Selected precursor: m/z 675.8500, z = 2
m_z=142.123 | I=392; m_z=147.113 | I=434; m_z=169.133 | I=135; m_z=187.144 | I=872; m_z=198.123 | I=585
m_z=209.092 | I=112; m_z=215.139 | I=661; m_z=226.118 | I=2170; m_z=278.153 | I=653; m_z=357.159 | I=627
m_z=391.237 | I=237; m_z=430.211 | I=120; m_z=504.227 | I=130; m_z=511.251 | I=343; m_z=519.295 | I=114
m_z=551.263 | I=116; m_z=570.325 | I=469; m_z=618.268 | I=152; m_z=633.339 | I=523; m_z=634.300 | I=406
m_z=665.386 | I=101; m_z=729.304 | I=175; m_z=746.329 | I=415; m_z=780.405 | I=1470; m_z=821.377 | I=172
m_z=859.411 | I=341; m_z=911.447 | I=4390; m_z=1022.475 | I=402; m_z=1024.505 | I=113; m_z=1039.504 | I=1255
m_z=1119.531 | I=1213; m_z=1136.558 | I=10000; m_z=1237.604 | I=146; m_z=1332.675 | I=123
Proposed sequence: LTPQMFNQLMK
Match confidence: very strong
Share of listed intensity explained: 89%; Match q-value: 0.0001; Organism: Mus musculus; Order not fixed by the main ion series: none
Annotated peaks:
m_z=142.123 | I=392 | assignment=unassigned; m_z=147.113 | I=434 | assignment=y_1; m_z=169.133 | I=135 | assignment=unassigned; m_z=187.144 | I=872 | assignment=a_2; m_z=198.123 | I=585 | assignment=internal-PQ-CO
m_z=209.092 | I=112 | assignment=unassigned; m_z=215.139 | I=661 | assignment=b_2; m_z=226.118 | I=2170 | assignment=internal-PQ; m_z=278.153 | I=653 | assignment=y_2; m_z=357.159 | I=627 | assignment=internal-PQM
m_z=391.237 | I=237 | assignment=y_3; m_z=430.211 | I=120 | assignment=unassigned; m_z=504.227 | I=130 | assignment=internal-PQMF; m_z=511.251 | I=343 | assignment=unassigned; m_z=519.295 | I=114 | assignment=y_4
m_z=551.263 | I=116 | assignment=unassigned; m_z=570.325 | I=469 | assignment=unassigned; m_z=618.268 | I=152 | assignment=internal-PQMFN; m_z=633.339 | I=523 | assignment=y_5; m_z=634.300 | I=406 | assignment=unassigned
m_z=665.386 | I=101 | assignment=unassigned; m_z=729.304 | I=175 | assignment=unassigned; m_z=746.329 | I=415 | assignment=internal-PQMFNQ; m_z=780.405 | I=1470 | assignment=y_6; m_z=821.377 | I=172 | assignment=unassigned
m_z=859.411 | I=341 | assignment=unassigned; m_z=911.447 | I=4390 | assignment=y_7; m_z=1022.475 | I=402 | assignment=y_8-NH3; m_z=1024.505 | I=113 | assignment=unassigned; m_z=1039.504 | I=1255 | assignment=y_8
m_z=1119.531 | I=1213 | assignment=y_9-NH3; m_z=1136.558 | I=10000 | assignment=y_9; m_z=1237.604 | I=146 | assignment=y_10; m_z=1332.675 | I=123 | assignment=unassigned

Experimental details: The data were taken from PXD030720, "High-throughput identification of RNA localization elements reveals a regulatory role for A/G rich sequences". The sample derives from Mus musculus. Sample conditions: material: RNA pull-down eluate from differentiated neuronal cell lysate; extract: desthiobiotinylated RNA affinity purification. The proteins had been digested by trypsin. The instrument used was Q Exactive HF. Fragment peaks have been charge-reduced to 1+ wherever their charge could be determined.